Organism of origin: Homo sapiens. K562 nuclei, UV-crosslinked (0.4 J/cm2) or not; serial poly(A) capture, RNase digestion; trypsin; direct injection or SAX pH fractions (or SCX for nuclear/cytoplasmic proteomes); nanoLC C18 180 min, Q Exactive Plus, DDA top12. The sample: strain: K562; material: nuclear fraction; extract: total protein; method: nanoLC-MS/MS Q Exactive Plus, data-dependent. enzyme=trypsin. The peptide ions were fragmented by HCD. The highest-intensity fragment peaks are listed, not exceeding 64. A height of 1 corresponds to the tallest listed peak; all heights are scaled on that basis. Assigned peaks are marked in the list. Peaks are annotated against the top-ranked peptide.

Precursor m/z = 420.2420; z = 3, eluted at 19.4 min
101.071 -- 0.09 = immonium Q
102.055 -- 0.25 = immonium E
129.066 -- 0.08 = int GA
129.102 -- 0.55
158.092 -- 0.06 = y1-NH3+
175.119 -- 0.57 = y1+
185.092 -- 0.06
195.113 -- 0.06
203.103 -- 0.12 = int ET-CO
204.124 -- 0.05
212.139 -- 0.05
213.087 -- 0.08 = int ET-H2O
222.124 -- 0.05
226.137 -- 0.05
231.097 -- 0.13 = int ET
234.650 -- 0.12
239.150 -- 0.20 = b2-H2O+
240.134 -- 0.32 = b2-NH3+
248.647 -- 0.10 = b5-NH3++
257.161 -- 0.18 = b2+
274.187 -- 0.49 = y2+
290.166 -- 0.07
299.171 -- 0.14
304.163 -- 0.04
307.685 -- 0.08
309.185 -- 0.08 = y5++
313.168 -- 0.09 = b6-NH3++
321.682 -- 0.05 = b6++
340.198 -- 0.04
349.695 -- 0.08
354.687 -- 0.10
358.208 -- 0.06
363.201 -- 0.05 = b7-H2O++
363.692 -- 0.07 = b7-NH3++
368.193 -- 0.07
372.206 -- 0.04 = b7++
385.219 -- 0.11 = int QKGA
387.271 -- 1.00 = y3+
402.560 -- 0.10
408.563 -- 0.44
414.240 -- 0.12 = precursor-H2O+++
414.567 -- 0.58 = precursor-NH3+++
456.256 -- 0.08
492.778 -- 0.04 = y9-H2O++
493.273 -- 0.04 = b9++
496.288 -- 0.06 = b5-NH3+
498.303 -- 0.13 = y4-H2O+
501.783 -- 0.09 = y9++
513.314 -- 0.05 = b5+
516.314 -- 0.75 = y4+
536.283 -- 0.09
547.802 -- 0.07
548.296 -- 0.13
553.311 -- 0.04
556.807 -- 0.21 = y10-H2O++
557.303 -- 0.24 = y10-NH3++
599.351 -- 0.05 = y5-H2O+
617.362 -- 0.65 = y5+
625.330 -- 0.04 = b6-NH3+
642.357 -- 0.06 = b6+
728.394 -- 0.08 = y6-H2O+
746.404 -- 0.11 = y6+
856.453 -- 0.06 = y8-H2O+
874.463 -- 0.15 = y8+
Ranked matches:
1. KQKGAETELVR | 0.99
Molecular formula: C53H95N17O18
Theoretical neutral mass: 1257.7041 Da
Explained intensity: 75%
Source protein: 28S rRNA (cytosine(4447)-C(5))-methyltransferase (NOP2, P46087)
Position in protein: 20-30
Protein's organism: Homo sapiens
Order not shown by the fragments: K1-Q2, G4-A5